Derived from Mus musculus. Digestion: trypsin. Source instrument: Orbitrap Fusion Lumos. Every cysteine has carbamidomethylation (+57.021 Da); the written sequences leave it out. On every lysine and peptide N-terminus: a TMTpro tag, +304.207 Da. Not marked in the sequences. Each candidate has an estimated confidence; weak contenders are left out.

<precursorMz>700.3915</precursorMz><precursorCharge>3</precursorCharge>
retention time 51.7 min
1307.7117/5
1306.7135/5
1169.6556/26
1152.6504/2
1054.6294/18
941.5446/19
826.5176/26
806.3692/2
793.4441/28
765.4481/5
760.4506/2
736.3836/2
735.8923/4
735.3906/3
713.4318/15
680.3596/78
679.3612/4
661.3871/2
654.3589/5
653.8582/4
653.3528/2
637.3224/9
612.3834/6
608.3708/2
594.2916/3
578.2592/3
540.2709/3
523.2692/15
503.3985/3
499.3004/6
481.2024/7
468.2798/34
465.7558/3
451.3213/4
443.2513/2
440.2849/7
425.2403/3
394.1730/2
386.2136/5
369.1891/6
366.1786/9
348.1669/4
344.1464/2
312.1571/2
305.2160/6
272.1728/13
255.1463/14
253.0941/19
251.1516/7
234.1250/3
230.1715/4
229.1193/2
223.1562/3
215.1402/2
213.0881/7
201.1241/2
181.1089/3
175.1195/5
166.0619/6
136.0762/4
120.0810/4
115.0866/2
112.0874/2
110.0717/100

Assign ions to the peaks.
175.12 = y1 | 272.17 = y2 | 386.21 = y3 | 499.30 = y4 | 612.38 = y5 | 713.43 = y6 | 826.52 = y7 | 941.54 = y8 | 1054.63 = y9 | 1169.66 = y10 | 1306.71 = y11 | 653.86 = y11 2+ | 468.28 = b1 | 680.36 = b3 | 793.44 = b4 | 465.76 = b5 2+ | 523.27 = b6 2+ | 637.32 = b8 2+ | 255.15 = y2-NH3 | 369.19 = y3-NH3 | 735.39 = b10-H2O 2+ | 440.28 = a1 | 765.45 = a4 | 201.12 = int(DI-CO) | 213.09 = int(PD) | 215.14 = int(LT) | 223.16 = int(IH-CO) | 229.12 = int(DI) | 251.15 = int(IH) | 253.09 = int(HD) | 344.15 = int(DLD) | 366.18 = int(DIH) | 443.25 = int(LDLT) | 481.20 = int(DIHD) | 578.26 = int(PDIHD) | 110.07 = immonium H | 112.09 = immonium R-NH3 | 136.08 = immonium Y | 305.22 = intact tag | 654.36 = y11 2+ isotope | 735.89 = b10-H2O 2+ isotope | 1307.71 = y11 isotope

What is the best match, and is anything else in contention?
{"YPDIHDLDLTLLNPR": 0.99}

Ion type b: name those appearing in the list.
b1, b3, b4, b5, b6 and b8.

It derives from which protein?
H(+)/Cl(-) exchange transporter 6 (Clcn6, O35454), residues 785 to 799; number of other genes with the same peptide: 1.

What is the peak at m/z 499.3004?
The signal at m/z 499.3004 corresponds to y4, namely the last 4 residues (LNPR), charge 1+.